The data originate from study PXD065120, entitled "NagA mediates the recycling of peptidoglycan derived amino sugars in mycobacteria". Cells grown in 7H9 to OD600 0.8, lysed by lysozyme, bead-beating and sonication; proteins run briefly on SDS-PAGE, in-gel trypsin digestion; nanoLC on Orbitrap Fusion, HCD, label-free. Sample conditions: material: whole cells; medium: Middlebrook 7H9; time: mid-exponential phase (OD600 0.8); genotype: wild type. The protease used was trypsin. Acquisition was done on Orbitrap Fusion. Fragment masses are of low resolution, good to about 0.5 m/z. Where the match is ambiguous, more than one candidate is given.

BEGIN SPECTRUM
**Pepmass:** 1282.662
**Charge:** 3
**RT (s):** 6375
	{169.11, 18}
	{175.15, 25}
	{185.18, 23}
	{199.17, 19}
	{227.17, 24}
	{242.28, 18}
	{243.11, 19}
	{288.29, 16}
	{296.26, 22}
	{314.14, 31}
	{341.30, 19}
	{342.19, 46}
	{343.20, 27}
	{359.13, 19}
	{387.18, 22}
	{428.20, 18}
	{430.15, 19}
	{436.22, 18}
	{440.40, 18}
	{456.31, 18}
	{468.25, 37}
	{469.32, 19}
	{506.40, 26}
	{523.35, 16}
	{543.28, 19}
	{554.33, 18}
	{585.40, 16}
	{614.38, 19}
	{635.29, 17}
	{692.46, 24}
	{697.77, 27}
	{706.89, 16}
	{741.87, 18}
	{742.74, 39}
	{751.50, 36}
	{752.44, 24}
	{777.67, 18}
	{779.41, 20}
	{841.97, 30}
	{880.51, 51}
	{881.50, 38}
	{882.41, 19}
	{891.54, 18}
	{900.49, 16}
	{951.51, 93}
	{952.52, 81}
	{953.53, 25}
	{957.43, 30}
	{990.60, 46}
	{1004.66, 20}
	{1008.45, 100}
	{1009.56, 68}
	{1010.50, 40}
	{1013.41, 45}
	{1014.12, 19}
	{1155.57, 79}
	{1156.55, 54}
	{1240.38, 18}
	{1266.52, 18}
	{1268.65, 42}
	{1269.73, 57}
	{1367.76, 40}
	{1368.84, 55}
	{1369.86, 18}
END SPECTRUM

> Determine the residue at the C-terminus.
Arginine, symbol R.

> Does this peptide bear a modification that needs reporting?
None.

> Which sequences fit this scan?
IVVRPADEAPESFAAEDNIIAGNVVLFGATSGEAFLR
Estimated confidence: 0.99

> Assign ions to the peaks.
y1	175.15
a2	185.18
y2	288.29
a4	440.40
b4	468.25
y4	506.40
y5	635.29
y6	692.46
b14 2+	741.87
b7	751.50
b15 2+	777.67
y7	779.41
b16 2+	841.97
y8 or b8	880.51
y9 or b9	951.51
y10	1008.45
y10 isotope	1009.56
b19 2+	1013.41
y11	1155.57
y11 isotope	1156.55
b24 2+	1240.38
y12	1268.65
y13	1367.76

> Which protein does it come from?
Ferredoxin-dependent glutamate synthase 1 (MSMEG_6459, A0R684), residues 1354 to 1390 (not unique: other genes encoding it, 1).

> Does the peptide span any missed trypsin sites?
Count: 0.

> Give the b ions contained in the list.
b4, b7, b14, b15, b16, b19 and b24.

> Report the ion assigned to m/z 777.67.
The signal at m/z 777.67 is annotated b15 2+: the first 15 residues (IVVRPADEAPESFAA), charge 2+.